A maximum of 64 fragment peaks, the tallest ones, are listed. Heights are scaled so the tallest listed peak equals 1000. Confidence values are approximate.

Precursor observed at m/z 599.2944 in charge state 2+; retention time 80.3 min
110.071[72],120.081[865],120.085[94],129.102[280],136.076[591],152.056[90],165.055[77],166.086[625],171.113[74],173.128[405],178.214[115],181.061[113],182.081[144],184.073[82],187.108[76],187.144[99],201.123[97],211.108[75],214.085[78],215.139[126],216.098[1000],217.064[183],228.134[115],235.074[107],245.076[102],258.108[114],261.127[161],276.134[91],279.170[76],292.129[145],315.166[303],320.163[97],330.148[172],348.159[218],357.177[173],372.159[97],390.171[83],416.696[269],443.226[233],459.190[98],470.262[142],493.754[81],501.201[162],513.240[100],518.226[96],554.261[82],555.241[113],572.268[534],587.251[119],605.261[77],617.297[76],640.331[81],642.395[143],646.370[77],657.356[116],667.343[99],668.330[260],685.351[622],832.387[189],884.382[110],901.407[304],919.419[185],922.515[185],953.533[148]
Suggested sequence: SQVQEIM[Oxidation]SIF (firm)
Modifications: oxidation on M7
Formula: C52H84N12O18S
Intensity explained: 65%
Bond coverage: 8 of 9
Organism: Homo sapiens
Order not shown by the fragments: S1-Q2
Assignments:
* 120.08 = F immonium
* 166.09 = y_1+
* 173.13 = internal SI-CO
* 201.12 = internal SI
* 216.10 = b_2+
* 217.06 = internal M[Oxidation]S-H2O
* 228.13 = internal QV
* 235.07 = internal M[Oxidation]S
* 258.11 = internal QE
* 261.13 = internal IM[Oxidation]
* 279.17 = y_2+
* 315.17 = b_3+
* 330.15 = internal IM[Oxidation]S-H2O
* 348.16 = internal IM[Oxidation]S
* 357.18 = internal VQE
* 372.16 = internal EIM[Oxidation]-H2O
* 390.17 = internal EIM[Oxidation]
* 443.23 = b_4+
* 470.26 = internal VQEI
* 513.24 = y_4+
* 518.23 = internal QEIM[Oxidation]
* 554.26 = b_5-H2O+
* 555.24 = b_5-NH3+
* 572.27 = b_5+
* 657.36 = a_6+
* 667.34 = b_6-H2O+
* 668.33 = b_6-NH3+
* 685.35 = b_6+
* 832.39 = b_7+
* 901.41 = b_8-H2O+
* 919.42 = b_8+

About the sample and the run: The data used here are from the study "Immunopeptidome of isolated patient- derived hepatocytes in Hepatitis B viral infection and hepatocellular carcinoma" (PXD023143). The sample comes from Homo sapiens. Recorded for this sample: extract: HLA-I bound peptides (immunoprecipitation). The peptides under study were measured in the absence of a protease digestion step. The spectra come from Orbitrap Fusion Lumos, and fragmentation was by HCD.